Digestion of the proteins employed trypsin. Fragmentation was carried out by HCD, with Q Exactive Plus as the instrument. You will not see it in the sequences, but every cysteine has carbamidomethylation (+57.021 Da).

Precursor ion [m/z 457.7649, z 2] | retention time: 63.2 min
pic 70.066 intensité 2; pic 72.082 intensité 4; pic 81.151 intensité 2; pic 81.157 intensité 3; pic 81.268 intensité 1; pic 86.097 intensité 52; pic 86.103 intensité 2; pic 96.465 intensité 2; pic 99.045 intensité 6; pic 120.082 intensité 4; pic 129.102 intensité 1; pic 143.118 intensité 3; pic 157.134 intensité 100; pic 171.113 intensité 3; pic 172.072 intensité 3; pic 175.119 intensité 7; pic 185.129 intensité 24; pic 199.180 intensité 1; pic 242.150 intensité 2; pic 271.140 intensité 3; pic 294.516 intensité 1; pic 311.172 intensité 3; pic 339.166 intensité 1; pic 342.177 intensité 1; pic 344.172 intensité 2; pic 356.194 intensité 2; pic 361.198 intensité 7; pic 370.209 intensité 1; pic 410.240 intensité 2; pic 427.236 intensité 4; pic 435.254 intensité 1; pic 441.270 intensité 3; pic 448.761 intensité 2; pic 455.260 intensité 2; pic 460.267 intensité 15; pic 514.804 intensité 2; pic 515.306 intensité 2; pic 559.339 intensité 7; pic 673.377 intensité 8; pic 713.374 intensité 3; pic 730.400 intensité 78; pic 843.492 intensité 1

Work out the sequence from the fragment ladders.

The 2+ precursor ion, m/z 457.7649, has neutral mass 913.515 Da.

Take water plus a proton (19.018) as the start and read the y series from the C-terminus:
y1 175.119: +156.101 = R
y2 361.198: +186.079 = W
y3 460.267: +99.069 = V
y4 559.339: +99.072 = V
y5 673.377: +114.038 = N
y6 730.400: +57.023 = G
y7 843.492: +113.092 = L/I
Beyond the last y ion, up to the whole peptide (MH+): 71.03 = A

Reading the b ions from the N-terminus, with a proton (1.007) as the start:
b2 185.129: +184.122 = tentatively A + L/I, order unknown
b3 242.150: +57.021 = G
b4 356.194: +114.044 = N
b5 455.260: +99.066 = V
Remainder from the last b ion to MH+ minus water: 441.25 = a gap, not read here

The assignment is AIGNVVWR, and calculation gives its mass as 913.513 Da. The steps do not tell L from I, so the letters chosen there are not shown by the ladders.

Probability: 0.99
Peak annotations:
* 157.13 = a2
* 730.40 = y6
* 86.10 = immonium L/I
* 185.13 = b2
* 460.27 = y3
* 673.38 = y5
* 361.20 = y2
* 559.34 = y4
* 175.12 = y1
* 72.08 = immonium V
* 713.37 = y6-NH3
* 171.11 = int IG
* 143.12 = int IG-CO
* 271.14 = int GNV
* 172.07 = int GN
* 242.15 = b3
* 356.19 = b4
* 448.76 = p-H2O(2+)
* 344.17 = y2-NH3
* 455.26 = b5
* 339.17 = b4-NH3
* 370.21 = int GNVV
* 843.49 = y7